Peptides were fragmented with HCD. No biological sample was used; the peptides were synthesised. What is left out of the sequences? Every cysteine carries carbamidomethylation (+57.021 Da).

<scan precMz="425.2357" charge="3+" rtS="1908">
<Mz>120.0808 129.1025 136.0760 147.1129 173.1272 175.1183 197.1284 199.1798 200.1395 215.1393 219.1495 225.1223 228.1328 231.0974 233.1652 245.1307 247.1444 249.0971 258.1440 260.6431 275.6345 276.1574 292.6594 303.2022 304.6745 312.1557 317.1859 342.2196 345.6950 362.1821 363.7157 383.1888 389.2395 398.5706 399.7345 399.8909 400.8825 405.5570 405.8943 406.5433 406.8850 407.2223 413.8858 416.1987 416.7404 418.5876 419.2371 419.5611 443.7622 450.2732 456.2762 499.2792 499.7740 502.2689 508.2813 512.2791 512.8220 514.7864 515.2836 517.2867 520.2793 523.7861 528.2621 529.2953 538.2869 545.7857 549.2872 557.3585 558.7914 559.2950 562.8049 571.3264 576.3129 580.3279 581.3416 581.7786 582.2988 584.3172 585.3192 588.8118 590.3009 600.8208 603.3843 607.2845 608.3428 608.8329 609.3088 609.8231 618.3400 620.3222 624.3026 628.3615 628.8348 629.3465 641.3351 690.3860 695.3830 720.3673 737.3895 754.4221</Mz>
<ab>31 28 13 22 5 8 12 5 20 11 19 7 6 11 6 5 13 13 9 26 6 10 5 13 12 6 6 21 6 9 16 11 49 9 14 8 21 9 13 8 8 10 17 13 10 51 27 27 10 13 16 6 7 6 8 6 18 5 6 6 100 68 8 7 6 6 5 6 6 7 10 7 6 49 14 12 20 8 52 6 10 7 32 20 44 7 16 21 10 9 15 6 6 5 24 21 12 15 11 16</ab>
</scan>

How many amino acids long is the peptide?
11 residues long.

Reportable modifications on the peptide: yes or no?
None to report.

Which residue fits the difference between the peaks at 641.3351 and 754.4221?
The interval measures 113.0870 and matches leucine or isoleucine (L/I), residue mass 113.0841.

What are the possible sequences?
NLRAEGLMLEK, almost certain

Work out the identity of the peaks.
y1 = 147.1129 | y2 = 276.1574 | y3 = 389.2395 | y4 = 520.2793 | y4^2 = 260.6431 | y5^2 = 317.1859 | y6 = 690.3860 | y6^2 = 345.6950 | y9^2 = 523.7861 | y10^2 = 580.3279 | b2 = 228.1328 | b5 = 584.3172 | b5^2 = 292.6594 | b6 = 641.3351 | b7 = 754.4221 | b9^2 = 499.7740 | y1-18 = 129.1025 | y2-18 = 258.1440 | y4-18 = 502.2689 | y9-18^2 = 514.7864 | y10-18^2 = 571.3264 | b6-17 = 624.3026 | b7-17 = 737.3895 | a2 = 200.1395 | parent-18^3 = 419.2371 | parent-17^3 = 419.5611 | y9-18^2 M+1 = 515.2836

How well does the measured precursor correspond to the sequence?
The deviation from the calculated m/z of 425.2359 is -0.6 ppm.

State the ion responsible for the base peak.
The ion at m/z 520.2793 is y4, corresponding to the last 4 residues (MLEK), charge 1+.

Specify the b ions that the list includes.
b2, b5, b6, b7 and b9.

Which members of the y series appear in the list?
y1, y2, y3, y4, y5, y6, y9 and y10.